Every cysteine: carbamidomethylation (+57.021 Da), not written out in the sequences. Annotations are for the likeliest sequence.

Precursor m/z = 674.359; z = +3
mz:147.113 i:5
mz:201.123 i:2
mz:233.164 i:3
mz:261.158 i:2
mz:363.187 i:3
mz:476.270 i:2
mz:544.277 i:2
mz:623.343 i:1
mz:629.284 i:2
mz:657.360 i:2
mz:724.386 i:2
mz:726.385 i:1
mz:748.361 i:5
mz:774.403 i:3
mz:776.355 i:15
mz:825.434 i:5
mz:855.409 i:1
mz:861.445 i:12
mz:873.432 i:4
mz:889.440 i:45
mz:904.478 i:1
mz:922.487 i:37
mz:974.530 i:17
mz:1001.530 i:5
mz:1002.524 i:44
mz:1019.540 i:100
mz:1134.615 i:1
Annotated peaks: {"147.113": "y1 +K", "363.187": "y3 +SE", "476.270": "y4 +I", "623.343": "y5 +F", "724.386": "y6 +T", "825.434": "y7 +T", "922.487": "y8 +P", "1019.540": "y9 +P", "629.284": "b5", "776.355": "b6 +F", "889.440": "b7 +L", "1002.524": "b8 +L", "904.478": "y8-18", "1001.530": "y9-18", "201.123": "a2", "748.361": "a6", "861.445": "a7", "974.530": "a8", "233.164": "internal FL-28", "261.158": "internal FL", "544.277": "internal PPTTF", "657.360": "internal PPTTFI"}
Best hit: DLDREFLLPPTTFISEK [very strong, 99%]
Modifications: none
Formula: C93H145N21O29
Monoisotopic mass: 2020.0517 Da
Measured neutral mass: 2020.055 Da
Order not fixed by the main ion series: D1-E5, S15-E16

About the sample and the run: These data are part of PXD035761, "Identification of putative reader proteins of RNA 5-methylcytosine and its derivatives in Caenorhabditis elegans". The sample comes from Caenorhabditis elegans. Enzyme used for proteolysis: trypsin. Mass spectrometer: Q Exactive. The software merged each recognised isotope cluster into one peak at charge 1.